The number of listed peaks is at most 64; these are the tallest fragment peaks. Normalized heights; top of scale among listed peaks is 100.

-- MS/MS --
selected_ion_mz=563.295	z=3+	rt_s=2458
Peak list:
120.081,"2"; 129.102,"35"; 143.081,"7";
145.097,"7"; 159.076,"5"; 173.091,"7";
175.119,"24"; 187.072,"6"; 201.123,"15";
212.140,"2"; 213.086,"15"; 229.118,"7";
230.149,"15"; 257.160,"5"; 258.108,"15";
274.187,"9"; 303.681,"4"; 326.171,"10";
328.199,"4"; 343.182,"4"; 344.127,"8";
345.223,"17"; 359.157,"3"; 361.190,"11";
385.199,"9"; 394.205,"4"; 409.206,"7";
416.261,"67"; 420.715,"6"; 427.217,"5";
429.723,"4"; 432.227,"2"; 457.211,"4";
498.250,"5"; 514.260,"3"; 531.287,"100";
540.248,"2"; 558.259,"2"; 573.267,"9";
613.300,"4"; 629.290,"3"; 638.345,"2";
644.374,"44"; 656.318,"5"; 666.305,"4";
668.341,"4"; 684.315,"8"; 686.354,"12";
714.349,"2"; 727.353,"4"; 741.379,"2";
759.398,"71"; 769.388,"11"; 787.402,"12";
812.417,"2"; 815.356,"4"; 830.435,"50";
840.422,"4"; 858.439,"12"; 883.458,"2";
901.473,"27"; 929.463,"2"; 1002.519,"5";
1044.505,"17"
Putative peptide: TKMPDLTAADLDAAVR, 98%
Mods: none
Elemental formula: C71H122N20O25S
Matched intensity: 87%
Bonds covered: 13 of 15
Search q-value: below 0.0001
Observed mass: 1686.863 Da
Order not fixed by the main ion series: T1-K2, P4-D5
Identified fragments:
mz,ion
143.08,internal AA
145.10,internal TA-CO
159.08,internal AD-CO
173.09,internal TA
175.12,y1
187.07,internal AD
201.12,internal DL-CO
212.14,b2-H2O
213.09,internal PD
229.12,internal DL
230.15,b2
257.16,y2-NH3
258.11,internal AAD
274.19,y2
326.17,internal PDL
328.20,y3-NH3
343.18,b3-H2O
344.13,internal MPD
345.22,y3
359.16,internal TAAD
361.19,b3
385.20,b7-H2O 2+
394.21,b7 2+
416.26,y4
420.72,b8-H2O 2+
427.22,internal PDLT
429.72,b8 2+
457.21,internal MPDL
514.26,y5-NH3
531.29,y5
573.27,b5
644.37,y6
668.34,b6-H2O
686.35,b6
759.40,y7
769.39,b7-H2O
787.40,b7
812.42,y8-H2O
830.44,y8
840.42,b8-H2O
858.44,b8
883.46,y9-H2O
901.47,y9
1002.52,y10
1044.51,b10

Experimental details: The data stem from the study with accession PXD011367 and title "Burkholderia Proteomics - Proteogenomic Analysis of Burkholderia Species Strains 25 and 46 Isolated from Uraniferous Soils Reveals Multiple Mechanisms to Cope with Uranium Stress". The sample analysed here came from Burkholderia sp. H5.7(2011). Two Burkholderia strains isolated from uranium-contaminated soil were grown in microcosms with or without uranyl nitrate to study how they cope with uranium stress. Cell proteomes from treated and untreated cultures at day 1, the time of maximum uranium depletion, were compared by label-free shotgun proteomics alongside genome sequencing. Sample details: strain: SRS-46; genome: SAMN08567954; material: cells; treatment: untreated (no uranium); dose: 0 µM uranium; time: 1 day; medium: 4 M medium with 0.04% yeast extract. Protein digestion was performed with trypsin. Instrument for these spectra: Q Exactive.